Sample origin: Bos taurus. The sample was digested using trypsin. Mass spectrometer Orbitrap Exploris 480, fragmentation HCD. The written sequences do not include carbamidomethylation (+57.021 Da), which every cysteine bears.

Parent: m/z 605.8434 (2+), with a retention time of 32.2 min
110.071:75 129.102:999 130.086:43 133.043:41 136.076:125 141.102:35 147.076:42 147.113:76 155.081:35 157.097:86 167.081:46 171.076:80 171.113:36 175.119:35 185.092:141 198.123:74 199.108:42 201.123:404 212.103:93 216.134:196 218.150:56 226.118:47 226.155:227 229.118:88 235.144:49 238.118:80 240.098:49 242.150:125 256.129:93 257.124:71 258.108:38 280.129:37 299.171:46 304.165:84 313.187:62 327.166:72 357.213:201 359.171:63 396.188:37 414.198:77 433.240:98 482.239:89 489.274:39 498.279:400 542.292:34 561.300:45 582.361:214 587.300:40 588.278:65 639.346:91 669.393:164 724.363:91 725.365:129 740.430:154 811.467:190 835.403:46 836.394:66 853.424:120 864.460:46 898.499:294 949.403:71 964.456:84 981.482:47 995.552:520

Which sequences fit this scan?
SKPSAASPKPGAL
Assignment confidence: 0.99

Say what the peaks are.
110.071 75 ?
129.102 999 ?
130.086 43 ?
133.043 41 ?
136.076 125 ?
141.102 35 ?
147.076 42 ?
147.113 76 ?
155.081 35 ?
157.097 86 ?
167.081 46 ?
171.076 80 ?
171.113 36 ?
175.119 35 ?
185.092 141 ?
198.123 74 b_2-18
199.108 42 b_2-17
201.123 404 ?
212.103 93 ?
216.134 196 b_2
218.150 56 ?
226.118 47 int PGA
226.155 227 ?
229.118 88 ?
235.144 49 ?
238.118 80 int PSA-18
240.098 49 ?
242.150 125 y_3-18
256.129 93 int PSA
257.124 71 ?
258.108 38 ?
280.129 37 ?
299.171 46 ?
304.165 84 ?
313.187 62 b_3
327.166 72 int PSAA
357.213 201 y_4
359.171 63 ?
396.188 37 ?
414.198 77 int PSAAS
433.240 98 ?
482.239 89 ?
489.274 39 y_11-18^2
498.279 400 y_11^2
542.292 34 b_6
561.300 45 ?
582.361 214 y_6
587.300 40 ?
588.278 65 ?
639.346 91 ?
669.393 164 y_7
724.363 91 ?
725.365 129 ?
740.430 154 y_8
811.467 190 y_9
835.403 46 ?
836.394 66 ?
853.424 120 ?
864.460 46 ?
898.499 294 y_10
949.403 71 ?
964.456 84 ?
981.482 47 ?
995.552 520 y_11

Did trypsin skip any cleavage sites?
No, none.

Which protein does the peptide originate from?
Microtubule associated protein 1B (MAP1B, A0A3Q1MTY6), residues 2260 to 2272.

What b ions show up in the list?
b2, b3 and b6.

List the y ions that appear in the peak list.
y4, y6, y7, y8, y9, y10 and y11.